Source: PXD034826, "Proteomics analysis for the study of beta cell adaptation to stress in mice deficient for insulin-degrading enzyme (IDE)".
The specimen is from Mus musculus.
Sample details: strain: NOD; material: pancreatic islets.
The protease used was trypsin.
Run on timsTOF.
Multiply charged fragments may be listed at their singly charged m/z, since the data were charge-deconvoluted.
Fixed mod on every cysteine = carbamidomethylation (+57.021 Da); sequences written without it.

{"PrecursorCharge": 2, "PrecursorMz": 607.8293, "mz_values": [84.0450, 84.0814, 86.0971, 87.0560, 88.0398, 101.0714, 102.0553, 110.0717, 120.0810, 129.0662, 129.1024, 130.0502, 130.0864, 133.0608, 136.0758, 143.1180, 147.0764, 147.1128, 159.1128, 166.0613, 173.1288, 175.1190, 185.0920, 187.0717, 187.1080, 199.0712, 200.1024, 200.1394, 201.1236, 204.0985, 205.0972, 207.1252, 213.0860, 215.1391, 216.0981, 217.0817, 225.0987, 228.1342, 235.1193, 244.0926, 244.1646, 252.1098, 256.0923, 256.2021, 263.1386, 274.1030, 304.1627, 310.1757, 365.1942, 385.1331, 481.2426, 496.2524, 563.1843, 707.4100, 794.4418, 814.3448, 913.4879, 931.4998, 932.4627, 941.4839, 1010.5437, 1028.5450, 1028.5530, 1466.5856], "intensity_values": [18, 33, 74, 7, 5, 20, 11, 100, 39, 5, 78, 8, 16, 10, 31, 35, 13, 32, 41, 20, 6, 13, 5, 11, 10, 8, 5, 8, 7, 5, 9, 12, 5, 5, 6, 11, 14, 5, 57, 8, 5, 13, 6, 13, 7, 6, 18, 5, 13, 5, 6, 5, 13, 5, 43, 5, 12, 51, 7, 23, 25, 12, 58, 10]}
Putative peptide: SVPHSIINGYK
P(correct): 99%
Elemental formula: C55H87N15O16
Calculated mass: 1213.6455 Da
Protein: Large ribosomal subunit protein uL10 (Rplp0, P14869)
Measured neutral mass: 1213.644 Da
Specificity: one end was not made by the enzyme
Identified fragments: imm. K-NH3 = 84.0814, imm. L/I = 86.0971, imm. N = 87.0560, imm. H = 110.0717, y1-H2O = 129.1024, y1-NH3 = 130.0864, imm. Y = 136.0758, y1 = 147.1128, a2 = 159.1128, int(SI-CO) = 173.1288, b2 = 187.1080, int(IN-CO) = 200.1394, int(SI) = 201.1236, int(PH-CO) = 207.1252, int(HS) = 225.0987, int(IN) = 228.1342, int(PH) = 235.1193, y2 = 310.1757, y4 = 481.2426, y6 = 707.4100, y7 = 794.4418, y8-H2O = 913.4879, y8 = 931.4998, y9-H2O = 1010.5437, y9 = 1028.5530